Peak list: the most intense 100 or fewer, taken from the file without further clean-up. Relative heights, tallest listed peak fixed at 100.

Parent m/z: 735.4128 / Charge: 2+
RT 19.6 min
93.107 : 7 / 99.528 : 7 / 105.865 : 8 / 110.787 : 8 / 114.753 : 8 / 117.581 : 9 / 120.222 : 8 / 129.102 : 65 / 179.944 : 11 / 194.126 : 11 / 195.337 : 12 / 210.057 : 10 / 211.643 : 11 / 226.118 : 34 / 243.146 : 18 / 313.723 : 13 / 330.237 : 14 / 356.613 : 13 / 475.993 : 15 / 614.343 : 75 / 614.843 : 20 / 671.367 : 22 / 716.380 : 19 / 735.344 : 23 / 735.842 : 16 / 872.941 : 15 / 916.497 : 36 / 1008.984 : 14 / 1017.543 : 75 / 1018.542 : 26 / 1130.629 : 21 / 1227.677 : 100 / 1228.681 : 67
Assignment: KNPITSIK(+57.02)NQNR
Assignment confidence: 70%
Neutral mass: 1468.811 Da
Interpreted peaks: y5 at 716.380; y7 at 916.497; y8 at 1017.543; y9 at 1130.629; y10 at 1227.677; y10 2+ at 614.343; y11 2+ at 671.367; b2 at 243.146; b2-NH3 at 226.118; y10 2+ M+1 at 614.843; y8 M+1 at 1018.542; y10 M+1 at 1228.681

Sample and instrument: Biological source: Prevotella intermedia ATCC 25611 = DSM 20706. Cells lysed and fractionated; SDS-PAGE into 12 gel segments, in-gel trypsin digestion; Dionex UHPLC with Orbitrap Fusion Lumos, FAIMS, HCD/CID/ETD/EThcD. Recorded for this sample: strain: ATCC 25611. Proteins were subjected to digestion with trypsin. Source instrument: Orbitrap Fusion Lumos.